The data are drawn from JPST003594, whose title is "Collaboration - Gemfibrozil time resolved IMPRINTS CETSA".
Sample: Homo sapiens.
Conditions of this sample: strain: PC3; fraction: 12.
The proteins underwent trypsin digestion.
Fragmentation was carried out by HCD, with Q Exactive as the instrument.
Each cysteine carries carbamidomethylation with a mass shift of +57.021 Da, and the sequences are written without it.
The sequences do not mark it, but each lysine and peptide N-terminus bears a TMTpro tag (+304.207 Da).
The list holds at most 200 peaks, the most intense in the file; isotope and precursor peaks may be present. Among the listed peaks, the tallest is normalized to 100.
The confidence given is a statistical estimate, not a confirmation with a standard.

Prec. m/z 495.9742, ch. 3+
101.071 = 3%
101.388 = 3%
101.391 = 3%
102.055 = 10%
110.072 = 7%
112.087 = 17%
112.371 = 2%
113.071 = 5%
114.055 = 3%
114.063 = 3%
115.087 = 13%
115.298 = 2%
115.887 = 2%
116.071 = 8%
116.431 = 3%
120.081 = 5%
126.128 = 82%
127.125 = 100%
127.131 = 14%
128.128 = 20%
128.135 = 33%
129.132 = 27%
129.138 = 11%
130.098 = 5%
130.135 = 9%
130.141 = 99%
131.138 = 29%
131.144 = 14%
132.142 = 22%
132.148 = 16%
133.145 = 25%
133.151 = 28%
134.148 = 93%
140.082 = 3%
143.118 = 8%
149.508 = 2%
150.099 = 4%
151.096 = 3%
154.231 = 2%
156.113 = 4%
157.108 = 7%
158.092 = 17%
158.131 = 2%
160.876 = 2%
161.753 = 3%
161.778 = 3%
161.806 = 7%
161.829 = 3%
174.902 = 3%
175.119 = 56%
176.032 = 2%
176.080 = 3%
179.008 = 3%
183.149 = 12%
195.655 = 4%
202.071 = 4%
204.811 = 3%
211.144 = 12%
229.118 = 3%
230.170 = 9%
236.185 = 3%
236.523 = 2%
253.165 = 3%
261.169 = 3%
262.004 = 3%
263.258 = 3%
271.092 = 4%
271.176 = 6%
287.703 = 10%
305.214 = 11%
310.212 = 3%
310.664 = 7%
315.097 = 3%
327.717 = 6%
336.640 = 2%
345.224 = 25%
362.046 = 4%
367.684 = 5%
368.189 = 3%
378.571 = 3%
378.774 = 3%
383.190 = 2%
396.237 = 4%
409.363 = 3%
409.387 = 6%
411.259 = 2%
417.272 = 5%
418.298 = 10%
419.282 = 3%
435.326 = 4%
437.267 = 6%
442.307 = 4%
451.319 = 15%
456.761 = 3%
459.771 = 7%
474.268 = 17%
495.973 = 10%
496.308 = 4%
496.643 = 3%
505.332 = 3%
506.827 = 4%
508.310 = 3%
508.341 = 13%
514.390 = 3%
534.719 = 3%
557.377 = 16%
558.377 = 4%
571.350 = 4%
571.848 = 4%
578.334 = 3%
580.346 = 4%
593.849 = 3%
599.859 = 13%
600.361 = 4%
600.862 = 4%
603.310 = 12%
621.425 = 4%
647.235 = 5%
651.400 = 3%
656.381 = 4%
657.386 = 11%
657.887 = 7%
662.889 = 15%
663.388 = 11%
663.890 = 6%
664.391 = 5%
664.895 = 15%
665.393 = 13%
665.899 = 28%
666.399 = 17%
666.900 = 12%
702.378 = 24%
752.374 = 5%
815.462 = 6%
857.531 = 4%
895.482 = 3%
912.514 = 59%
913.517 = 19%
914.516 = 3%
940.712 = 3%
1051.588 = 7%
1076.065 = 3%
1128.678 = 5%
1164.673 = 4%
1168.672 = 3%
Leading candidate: LRPLVEEGLR (prob. 99%)
Chemical formula: C60[13C]7H117N17[15N]2O18
Intensity explained: 69%
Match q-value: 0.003
Source protein: Delta-aminolevulinic acid dehydratase (ALAD, P13716)
Residues: 65-74
Organism: Homo sapiens
Termini: one end was not made by the enzyme
Peak labels:
175.119 → y1
345.224 → y3
474.268 → y4
603.310 → y5
702.378 → y6
815.462 → y7
912.514 → y8
456.761 → y8(2+)
418.298 → b1
287.703 → b2(2+)
442.307 → b5(2+)
506.827 → b6(2+)
571.350 → b7(2+)
599.859 → b8(2+)
157.108 → y1-H2O
158.092 → y1-NH3
271.176 → y2-NH3
895.482 → y8-NH3
1051.588 → y9-NH3
557.377 → b2-NH3
327.717 → b3-NH3(2+)
495.973 → p(3+)
183.149 → int. PL-CO
211.144 → int. PL
229.118 → int. VE
310.212 → int. PLV
102.055 → imm(E)
112.087 → imm(R-NH3)
305.214 → tag ion
126.128 → tag reporter
127.125 → tag reporter
127.131 → tag reporter
128.128 → tag reporter
128.135 → tag reporter
129.132 → tag reporter
129.138 → tag reporter
130.135 → tag reporter
130.141 → tag reporter
131.138 → tag reporter
131.144 → tag reporter
132.142 → tag reporter
132.148 → tag reporter
133.145 → tag reporter
133.151 → tag reporter
134.148 → tag reporter
496.308 → p(3+) 13C
496.643 → p(3+) 13C2
558.377 → b2-NH3 13C
571.848 → b7(2+) 13C
600.361 → b8(2+) 13C
600.862 → b8(2+) 13C2
913.517 → y8 13C
914.516 → y8 13C2